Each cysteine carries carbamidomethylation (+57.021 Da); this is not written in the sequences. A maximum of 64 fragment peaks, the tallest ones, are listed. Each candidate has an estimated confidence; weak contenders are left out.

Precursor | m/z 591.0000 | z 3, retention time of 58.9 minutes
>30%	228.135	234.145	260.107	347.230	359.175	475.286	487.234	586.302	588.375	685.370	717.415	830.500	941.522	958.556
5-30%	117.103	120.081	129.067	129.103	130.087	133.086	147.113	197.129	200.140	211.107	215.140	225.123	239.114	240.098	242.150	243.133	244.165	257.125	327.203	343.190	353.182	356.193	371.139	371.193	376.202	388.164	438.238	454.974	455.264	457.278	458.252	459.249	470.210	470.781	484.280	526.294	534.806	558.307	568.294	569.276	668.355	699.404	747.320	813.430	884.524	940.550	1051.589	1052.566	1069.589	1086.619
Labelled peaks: y1 +K (147.113), y2 +S (234.145), y3 +L (347.230), y4 +Q (475.286), y5 +I (588.375), y6 +E (717.415), y7 +L (830.500), y8 +Q (958.556), y9 +Q (1086.619), b2 +VQ (228.135), b3 +M (359.175), b4 +Q (487.234), b5 +V (586.302), b6 +V (685.370), b7 +Q (813.430), y1-H2O (129.103), y1-NH3 (130.087), y4-H2O (457.278), y6-H2O (699.404), y8-H2O (940.550), y8-H2O 2+ (470.781), y9-NH3 (1069.589), y9-H2O 2+ (534.806), b2-NH3 (211.107), b4-NH3 (470.210), b5-H2O (568.294), b5-NH3 (569.276), a2 (200.140), a5 (558.307), internal LE-CO (215.140), internal LE-H2O (225.123), internal QL (242.150), internal LE (243.133), internal QQ (257.125), internal QM (260.107), internal QVV (327.203), internal QLE-H2O (353.182), internal VQQ (356.193), internal QLE (371.193), internal QMQ (388.164), internal QVVQ (455.264), internal QLEI (484.280)
Interpretation: VQMQVVQQLEIQLSK 0.99
Mods: none
Elemental formula: C77H135N21O24S
Error: +4.1 ppm
Backbone bonds with an ion: 13 of 14
Protein match: Forkhead box protein P2 (FOXP2, O15409)
Taxon: Homo sapiens

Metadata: This one is from Homo sapiens. enzyme=trypsin. Ions fragmented via HCD.